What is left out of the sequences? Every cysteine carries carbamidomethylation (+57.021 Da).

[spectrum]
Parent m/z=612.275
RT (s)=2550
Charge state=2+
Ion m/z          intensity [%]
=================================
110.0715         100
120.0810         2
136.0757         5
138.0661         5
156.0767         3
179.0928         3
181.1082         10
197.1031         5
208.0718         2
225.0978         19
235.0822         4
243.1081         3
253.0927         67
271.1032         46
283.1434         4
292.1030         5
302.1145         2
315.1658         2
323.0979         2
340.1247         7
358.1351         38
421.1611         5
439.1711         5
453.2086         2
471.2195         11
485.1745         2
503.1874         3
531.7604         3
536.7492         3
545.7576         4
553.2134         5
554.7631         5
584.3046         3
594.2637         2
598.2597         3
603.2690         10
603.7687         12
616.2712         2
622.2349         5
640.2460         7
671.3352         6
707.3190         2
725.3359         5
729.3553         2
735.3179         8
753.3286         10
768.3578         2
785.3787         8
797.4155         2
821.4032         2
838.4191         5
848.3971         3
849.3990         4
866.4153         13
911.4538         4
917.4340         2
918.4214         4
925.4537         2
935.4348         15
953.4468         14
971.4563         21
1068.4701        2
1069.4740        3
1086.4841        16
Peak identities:
- y2 +HD, 271.1032
- y3 +S, 358.1351
- y4 +L, 471.2195
- y5 +L, 584.3046
- y6 +S, 671.3352
- y7 +N, 785.3787
- y8 +W, 971.4563
- y9 +D, 1086.4841
- b2 +HD, 253.0927
- b3 +W, 439.1711
- b4 +N, 553.2134
- b5 +S, 640.2460
- b6 +L, 753.3286
- b7 +L, 866.4153
- b8 +S, 953.4468
- b9^2 +H, 545.7576
- y3-H2O, 340.1247
- y4-H2O, 453.2086
- y7-NH3, 768.3578
- y9-H2O, 1068.4701
- b2-H2O, 235.0822
- b3-H2O, 421.1611
- b5-H2O, 622.2349
- b6-H2O, 735.3179
- b7-H2O, 848.3971
- b8-H2O, 935.4348
- b9-H2O^2, 536.7492
- a2, 225.0978
- a6, 725.3359
- a7, 838.4191
- a8, 925.4537
- p-H2O^2, 603.2690
- int DW, 302.1145
- int NSL, 315.1658
- int DWNS, 503.1874
- immonium H, 110.0715
- p-H2O^2 13C, 603.7687
- y9-H2O 13C, 1069.4740
Leading candidate: HDWNSLLSHD
Confidence: 99%
Could also be: none
Mods: none; Elemental formula: C53H74N16O18; Explained intensity: 85%

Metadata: Sample source (organism): Homo sapiens. MS2 fragmentation method: HCD.